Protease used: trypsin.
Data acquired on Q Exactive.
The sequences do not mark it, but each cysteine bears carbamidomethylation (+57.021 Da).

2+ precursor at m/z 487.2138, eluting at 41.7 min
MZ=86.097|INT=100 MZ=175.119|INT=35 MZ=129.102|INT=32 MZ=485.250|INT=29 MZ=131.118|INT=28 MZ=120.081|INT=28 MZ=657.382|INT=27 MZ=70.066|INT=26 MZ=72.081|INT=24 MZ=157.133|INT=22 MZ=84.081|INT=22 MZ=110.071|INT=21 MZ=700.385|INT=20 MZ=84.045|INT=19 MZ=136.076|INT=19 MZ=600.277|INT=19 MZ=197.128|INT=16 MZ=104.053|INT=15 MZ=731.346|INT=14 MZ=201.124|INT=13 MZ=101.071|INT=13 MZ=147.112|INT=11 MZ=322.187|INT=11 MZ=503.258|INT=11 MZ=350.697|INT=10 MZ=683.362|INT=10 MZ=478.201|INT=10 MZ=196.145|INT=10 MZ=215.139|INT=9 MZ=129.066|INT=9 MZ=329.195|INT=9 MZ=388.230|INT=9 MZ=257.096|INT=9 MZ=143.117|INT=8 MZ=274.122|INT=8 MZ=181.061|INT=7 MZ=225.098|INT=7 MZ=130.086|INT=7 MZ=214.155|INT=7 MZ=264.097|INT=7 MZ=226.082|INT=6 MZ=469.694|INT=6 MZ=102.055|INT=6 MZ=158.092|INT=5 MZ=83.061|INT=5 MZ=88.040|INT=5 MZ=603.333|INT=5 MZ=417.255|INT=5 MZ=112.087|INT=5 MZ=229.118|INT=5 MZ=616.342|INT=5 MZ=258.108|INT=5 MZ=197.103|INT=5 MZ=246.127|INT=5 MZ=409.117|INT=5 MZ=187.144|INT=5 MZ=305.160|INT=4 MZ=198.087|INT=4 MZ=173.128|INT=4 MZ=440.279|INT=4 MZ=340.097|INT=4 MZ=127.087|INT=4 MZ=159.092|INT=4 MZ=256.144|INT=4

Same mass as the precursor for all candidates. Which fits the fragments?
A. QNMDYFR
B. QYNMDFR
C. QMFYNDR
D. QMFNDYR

QNMDYFR, option A.

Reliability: good
Fragment assignments:
175.119,y1
485.250,y3
120.081,imm(F)
84.045,imm(Q-NH3)
136.076,imm(Y)
600.277,y4
104.053,imm(M)
101.071,a1
322.187,y2
478.201,parent-H2O++
225.098,b2-H2O
226.082,b2-NH3
158.092,y1-NH3
88.040,imm(D)
112.087,imm(R-NH3)
305.160,y2-NH3